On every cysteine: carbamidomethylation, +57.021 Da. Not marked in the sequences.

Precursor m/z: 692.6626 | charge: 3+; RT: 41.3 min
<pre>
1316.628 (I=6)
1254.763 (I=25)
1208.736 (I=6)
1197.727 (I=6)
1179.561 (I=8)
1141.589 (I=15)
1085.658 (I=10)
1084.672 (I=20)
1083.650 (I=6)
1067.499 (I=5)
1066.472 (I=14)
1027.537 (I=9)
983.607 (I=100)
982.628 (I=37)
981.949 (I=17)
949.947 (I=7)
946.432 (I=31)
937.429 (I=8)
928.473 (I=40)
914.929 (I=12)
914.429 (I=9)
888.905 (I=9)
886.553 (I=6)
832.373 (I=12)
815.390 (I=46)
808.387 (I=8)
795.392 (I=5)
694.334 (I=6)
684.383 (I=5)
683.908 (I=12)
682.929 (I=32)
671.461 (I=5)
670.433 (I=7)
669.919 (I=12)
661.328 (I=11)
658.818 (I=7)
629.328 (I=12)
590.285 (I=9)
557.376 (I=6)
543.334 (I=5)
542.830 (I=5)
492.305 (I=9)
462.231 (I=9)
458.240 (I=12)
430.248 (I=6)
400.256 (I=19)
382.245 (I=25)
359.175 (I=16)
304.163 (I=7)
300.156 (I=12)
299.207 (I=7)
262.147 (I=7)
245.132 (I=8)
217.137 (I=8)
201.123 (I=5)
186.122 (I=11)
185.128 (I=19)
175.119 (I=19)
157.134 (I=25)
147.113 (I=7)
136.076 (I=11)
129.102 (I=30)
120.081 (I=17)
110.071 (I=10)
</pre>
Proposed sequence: LADLM[+15.9949]EAHLEEFAQAESR (confidence 99%)
Calculated mass: 2074.9630 Da
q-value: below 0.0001
Residues whose order the peaks leave open: M5-E6, A15-E16
Peaks accounted for:
175.119  y1
262.147  y2
462.231  y4
590.285  y5
661.328  y6
808.387  y7
937.429  y8
1066.472  y9
1179.561  y10
1316.628  y11
658.818  y11++
694.334  y12++
832.373  y14++
888.905  y15++
946.432  y16++
981.949  y17++
185.128  b2
300.156  b3
914.429  y16-CH4SO++
949.947  y17-CH4SO++
157.134  a2
110.071  imm(H)
120.081  imm(F)
914.929  y16-CH4SO++ 13C
Probable second peptide in the scan: IMNVIGEPIDER, 2+, precursor 693.36. Ions: b2 245.132, y2 304.163, b3 359.175, b4 458.240, y5 629.328, y7 815.390, y8 928.473, y9 1027.537, y10 1141.589

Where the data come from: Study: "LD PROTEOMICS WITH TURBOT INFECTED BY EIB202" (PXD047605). The biological source of the sample is Scophthalmus maximus. Experimental condition: material: liver lipid droplets; time: 48 hours post-injection; treatment: PBS injection (control). Proteins were digested with trypsin. Precursors were fragmented using HCD; instrument: Q Exactive HF.